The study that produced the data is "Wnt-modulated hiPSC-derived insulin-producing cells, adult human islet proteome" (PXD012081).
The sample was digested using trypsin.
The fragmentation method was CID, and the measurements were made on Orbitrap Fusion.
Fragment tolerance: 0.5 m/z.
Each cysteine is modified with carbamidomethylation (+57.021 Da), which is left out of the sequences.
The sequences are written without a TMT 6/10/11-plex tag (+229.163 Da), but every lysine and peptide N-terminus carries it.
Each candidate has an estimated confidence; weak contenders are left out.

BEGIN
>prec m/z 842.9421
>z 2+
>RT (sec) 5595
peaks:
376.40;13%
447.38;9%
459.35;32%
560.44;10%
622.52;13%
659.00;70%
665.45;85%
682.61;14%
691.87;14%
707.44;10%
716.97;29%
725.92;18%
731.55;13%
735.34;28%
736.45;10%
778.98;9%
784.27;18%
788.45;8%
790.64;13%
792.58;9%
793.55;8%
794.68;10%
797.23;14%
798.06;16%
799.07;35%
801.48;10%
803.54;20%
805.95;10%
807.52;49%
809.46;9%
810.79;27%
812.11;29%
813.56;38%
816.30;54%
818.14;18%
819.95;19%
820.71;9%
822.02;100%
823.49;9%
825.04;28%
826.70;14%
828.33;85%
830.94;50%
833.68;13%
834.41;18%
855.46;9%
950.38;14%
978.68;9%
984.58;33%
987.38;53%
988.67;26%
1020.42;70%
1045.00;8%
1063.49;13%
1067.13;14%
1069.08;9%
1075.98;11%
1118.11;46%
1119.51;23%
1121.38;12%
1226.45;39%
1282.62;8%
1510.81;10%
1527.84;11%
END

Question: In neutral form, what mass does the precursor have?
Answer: Take the m/z, subtract 1.00728, multiply what remains by 2, and you get 1683.870 Da.

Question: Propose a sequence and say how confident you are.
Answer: NDYLIGDVYVER - 99%

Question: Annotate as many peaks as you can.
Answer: 665.45 -> y5, 1020.42 -> b7, 1226.45 -> y10, 459.35 -> b2, 735.34 -> b4, 1119.51 -> b8, 950.38 -> y8, 833.68 -> precursor-H2O++, 1063.49 -> y9, 1510.81 -> b11, 736.45 -> b4 13C, 707.44 -> a4, 1282.62 -> b9

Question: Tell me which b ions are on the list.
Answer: b2, b4, b7, b8, b9 and b11.

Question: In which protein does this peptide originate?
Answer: E3 ubiquitin-protein ligase listerin (LTN1, O94822), residues 784 to 795.

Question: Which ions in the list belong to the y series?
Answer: y5, y8, y9 and y10.

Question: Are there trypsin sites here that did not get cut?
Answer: There are none.